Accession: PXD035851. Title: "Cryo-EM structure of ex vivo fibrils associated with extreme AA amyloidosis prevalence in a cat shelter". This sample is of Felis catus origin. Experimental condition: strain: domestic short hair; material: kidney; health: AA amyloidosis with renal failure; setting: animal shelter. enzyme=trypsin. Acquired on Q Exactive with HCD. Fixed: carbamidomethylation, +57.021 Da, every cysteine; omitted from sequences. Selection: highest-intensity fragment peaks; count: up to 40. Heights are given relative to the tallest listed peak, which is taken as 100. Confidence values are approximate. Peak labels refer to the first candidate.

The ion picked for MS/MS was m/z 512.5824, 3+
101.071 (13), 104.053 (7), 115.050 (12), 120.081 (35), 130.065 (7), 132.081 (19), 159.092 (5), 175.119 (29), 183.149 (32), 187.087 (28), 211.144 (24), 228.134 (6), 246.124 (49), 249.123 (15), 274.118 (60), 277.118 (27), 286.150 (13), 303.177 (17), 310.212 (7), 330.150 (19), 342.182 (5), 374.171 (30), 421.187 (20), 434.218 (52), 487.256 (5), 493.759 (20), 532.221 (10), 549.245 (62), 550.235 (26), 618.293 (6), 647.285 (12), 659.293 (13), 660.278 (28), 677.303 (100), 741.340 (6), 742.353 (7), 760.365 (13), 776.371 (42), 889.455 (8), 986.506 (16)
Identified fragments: 175.119 is y1 +R; 303.177 is y2 +Q; 434.218 is y3 +M; 549.245 is y4 +D; 677.303 is y5 +Q; 776.371 is y6 +V; 889.455 is y7 +L; 986.506 is y8 +P; 493.759 is y8^2+; 274.118 is b2 +SW; 421.187 is b3 +F; 550.235 is b4 +E; 647.285 is b5 +P; 760.365 is b6 +L; 286.150 is y2-NH3; 659.293 is y5-H2O; 660.278 is y5-NH3; 330.150 is y5-H2O^2+; 532.221 is b4-H2O; 742.353 is b6-H2O; 246.124 is a2; 183.149 is int PL-CO; 211.144 is int PL; 228.134 is int VQ; 249.123 is int FE-CO; 277.118 is int FE; 310.212 is int PLV; 374.171 is int FEP; 487.256 is int FEPL; 101.071 is Q immonium; 104.053 is M immonium; 120.081 is F immonium; 159.092 is W immonium
Candidate: SWFEPLVQDMQR
Probability: 99%
PTMs: none | Chemical formula: C69H102N18O20S | Theoretical neutral mass: 1534.7238 Da | Precursor mass error: +1.0 ppm | Backbone bonds with an ion: 10 of 11 | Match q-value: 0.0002 | Protein match: Apolipoprotein E (NOP53, A0ABI7Y5R7) | Taxon: Felis catus